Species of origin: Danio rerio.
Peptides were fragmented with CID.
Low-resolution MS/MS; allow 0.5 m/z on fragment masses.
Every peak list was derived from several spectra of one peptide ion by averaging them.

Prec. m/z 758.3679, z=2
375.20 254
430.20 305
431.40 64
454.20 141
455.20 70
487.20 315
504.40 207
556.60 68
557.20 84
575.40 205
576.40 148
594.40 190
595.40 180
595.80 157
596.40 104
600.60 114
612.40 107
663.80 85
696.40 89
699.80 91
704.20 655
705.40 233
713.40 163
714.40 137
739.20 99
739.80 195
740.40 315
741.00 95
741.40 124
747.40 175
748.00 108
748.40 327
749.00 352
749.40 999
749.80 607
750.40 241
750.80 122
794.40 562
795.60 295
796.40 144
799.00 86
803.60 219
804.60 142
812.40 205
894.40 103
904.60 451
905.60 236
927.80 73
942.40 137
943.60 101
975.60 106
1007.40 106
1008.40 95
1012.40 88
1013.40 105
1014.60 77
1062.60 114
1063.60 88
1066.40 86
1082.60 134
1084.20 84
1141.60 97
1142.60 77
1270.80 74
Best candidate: Q[-17.0265]TLQSATVEAEEAR
Estimated confidence: 99%
Mods: cyclisation to pyroglutamate on Q1; Theoretical neutral mass: 1514.7213 Da; Backbone bonds with an ion: 9 of 13
Peak annotations: [(375.20, "y3"), (454.20, "b4"), (504.40, "y4"), (575.40, "y5"), (594.40, "b6-H2O"), (612.40, "b6"), (696.40, "b7-NH3"), (704.20, "y6"), (713.40, "b7"), (749.40, "precursor-H2O^2"), (794.40, "b8-H2O"), (795.60, "b8-H2O isotope"), (803.60, "y7"), (804.60, "y7 isotope"), (812.40, "b8"), (904.60, "y8"), (905.60, "y8 isotope"), (975.60, "y9"), (1012.40, "b10"), (1062.60, "y10"), (1063.60, "y10 isotope"), (1141.60, "b11"), (1142.60, "b11 isotope"), (1270.80, "b12")]